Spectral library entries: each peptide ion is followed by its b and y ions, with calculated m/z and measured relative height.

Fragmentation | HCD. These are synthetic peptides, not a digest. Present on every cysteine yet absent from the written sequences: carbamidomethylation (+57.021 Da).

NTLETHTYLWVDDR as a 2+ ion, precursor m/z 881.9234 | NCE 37
175.119 59 y1
216.098 38 b2
290.146 100 y2
329.182 6 b3
405.173 5 y3
504.241 6 y4
690.321 30 y5
803.405 23 y6
966.468 25 y7
1067.516 40 y8
1204.575 22 y9
1305.622 19 y10
1434.665 14 y11

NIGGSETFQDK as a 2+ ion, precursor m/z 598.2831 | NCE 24
228.134 32 b2
262.140 2 y2
285.156 3 b3
390.198 1 y3
537.267 2 y4
541.262 5 y10^2+
638.314 3 y5
767.357 3 y6
854.389 3 y7
911.411 10 y8
968.432 100 y9

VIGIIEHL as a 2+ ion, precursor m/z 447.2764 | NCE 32
132.102 16 y1
213.160 24 b2
269.161 100 y2
398.203 31 y3
511.287 25 y4
624.372 8 y5
681.393 87 y6
794.477 14 y7

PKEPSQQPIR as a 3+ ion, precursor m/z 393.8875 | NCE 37
175.119 51 y1
178.102 1 b3^2+
193.132 10 y3^2+
226.155 18 b2
226.629 2 b4^2+
270.145 4 b5^2+
288.203 15 y2
334.174 4 b6^2+
355.198 26 b3
385.256 100 y3
513.314 13 y4
539.282 2 b5
641.373 4 y5
667.341 2 b6
728.405 2 y6
825.458 4 y7

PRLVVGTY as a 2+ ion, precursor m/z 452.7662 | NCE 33
182.081 100 y1
233.660 2 b4^2+
254.161 18 b2
283.129 19 y2
340.150 2 y3
362.229 1 b7^2+
367.245 8 b3
466.314 50 b4
565.382 51 b5
622.404 73 b6
723.451 31 b7

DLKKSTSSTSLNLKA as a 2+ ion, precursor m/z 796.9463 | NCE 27
218.150 67 y2
357.213 17 b3
485.308 17 b4
572.340 17 b5
618.843 33 y12^2+
631.833 33 b12^2+
682.891 50 y13^2+
688.375 33 b13^2+
739.433 50 y14^2+
752.422 100 b14^2+
920.505 33 y9
1021.552 33 y10
1108.584 67 y11
1148.616 17 b11
1236.679 50 y12
1262.659 17 b12
1375.743 17 b13

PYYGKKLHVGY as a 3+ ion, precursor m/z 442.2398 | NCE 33
182.081 100 y1
239.103 74 y2
261.123 79 b2
338.171 8 y3
358.708 3 y6^2+
369.203 3 b6^2+
422.756 3 y7^2+
424.187 11 b3
451.266 21 y8^2+
475.230 25 y4
481.208 6 b4
494.274 21 b8^2+
532.798 49 y9^2+
543.808 4 b9^2+
572.319 7 b10^2+
588.314 15 y5
609.303 4 b5
614.330 36 y10^2+
716.409 21 y6
844.504 5 y7
901.525 30 y8
1064.589 4 y9

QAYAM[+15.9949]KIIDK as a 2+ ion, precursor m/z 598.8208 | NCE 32
147.113 81 y1
200.103 40 b2
262.140 100 y2
363.166 18 b3
375.224 40 y3
417.741 18 y7^2+
434.203 3 b4
488.308 23 y4
499.273 31 y8^2+
525.768 9 b9^2+
616.403 28 y5
709.334 5 b6
763.438 22 y6
822.418 5 b7
834.475 37 y7
997.539 42 y8
1050.529 7 b9
1068.576 10 y9

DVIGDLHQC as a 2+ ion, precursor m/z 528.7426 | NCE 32
179.048 4 y1
215.103 56 b2
307.107 18 y2
421.695 8 y7^2+
444.166 39 y3
557.250 35 y4
672.277 18 y5
729.298 100 y6
842.383 61 y7